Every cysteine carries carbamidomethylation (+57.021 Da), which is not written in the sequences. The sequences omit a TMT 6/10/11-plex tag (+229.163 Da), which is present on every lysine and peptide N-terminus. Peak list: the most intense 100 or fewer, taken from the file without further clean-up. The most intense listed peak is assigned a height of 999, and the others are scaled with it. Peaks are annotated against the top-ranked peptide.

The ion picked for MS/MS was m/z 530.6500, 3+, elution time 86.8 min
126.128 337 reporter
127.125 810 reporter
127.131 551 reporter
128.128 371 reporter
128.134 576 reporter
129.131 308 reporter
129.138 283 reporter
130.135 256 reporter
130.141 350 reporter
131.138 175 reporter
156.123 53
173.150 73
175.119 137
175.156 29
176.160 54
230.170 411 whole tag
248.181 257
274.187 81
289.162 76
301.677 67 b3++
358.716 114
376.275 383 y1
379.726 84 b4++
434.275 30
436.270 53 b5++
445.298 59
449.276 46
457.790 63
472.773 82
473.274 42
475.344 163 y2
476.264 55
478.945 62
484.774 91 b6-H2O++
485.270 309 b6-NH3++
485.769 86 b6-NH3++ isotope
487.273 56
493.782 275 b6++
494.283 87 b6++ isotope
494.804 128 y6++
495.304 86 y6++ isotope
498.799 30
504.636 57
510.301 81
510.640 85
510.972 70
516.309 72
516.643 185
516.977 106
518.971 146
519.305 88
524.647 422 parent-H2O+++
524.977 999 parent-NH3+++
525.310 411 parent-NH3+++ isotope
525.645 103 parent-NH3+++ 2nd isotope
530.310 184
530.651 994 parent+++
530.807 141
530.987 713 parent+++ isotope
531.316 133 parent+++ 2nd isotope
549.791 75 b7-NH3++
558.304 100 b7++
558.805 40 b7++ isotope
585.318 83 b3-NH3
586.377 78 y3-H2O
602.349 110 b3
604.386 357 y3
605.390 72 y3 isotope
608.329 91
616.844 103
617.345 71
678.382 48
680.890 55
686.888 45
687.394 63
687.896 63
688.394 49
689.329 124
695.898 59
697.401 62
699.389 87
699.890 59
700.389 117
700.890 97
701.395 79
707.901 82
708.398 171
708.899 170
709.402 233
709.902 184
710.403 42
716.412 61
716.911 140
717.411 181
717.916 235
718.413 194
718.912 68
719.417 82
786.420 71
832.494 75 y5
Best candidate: TRDRLDEVK - 0.99
Modified residues: only the fixed ones; Formula: C62[13C]8H122N18[15N]2O21; Precursor error: -1.3 ppm; Intensity explained: 65%; Species: Homo sapiens

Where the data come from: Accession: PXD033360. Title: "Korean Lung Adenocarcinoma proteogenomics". The sample material stems from Homo sapiens. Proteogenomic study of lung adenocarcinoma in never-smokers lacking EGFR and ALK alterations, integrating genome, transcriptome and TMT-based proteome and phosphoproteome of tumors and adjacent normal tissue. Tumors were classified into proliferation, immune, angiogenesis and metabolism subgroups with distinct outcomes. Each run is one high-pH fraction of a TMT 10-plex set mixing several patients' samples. Recorded for this sample: material: lung tissue; clinical group: never-smoker lung adenocarcinoma without EGFR or ALK alteration; extract: tryptic peptides, high-pH reversed-phase fraction, global proteome; fraction: 8. Digest: trypsin. Instrument: Q Exactive (fragmentation by HCD).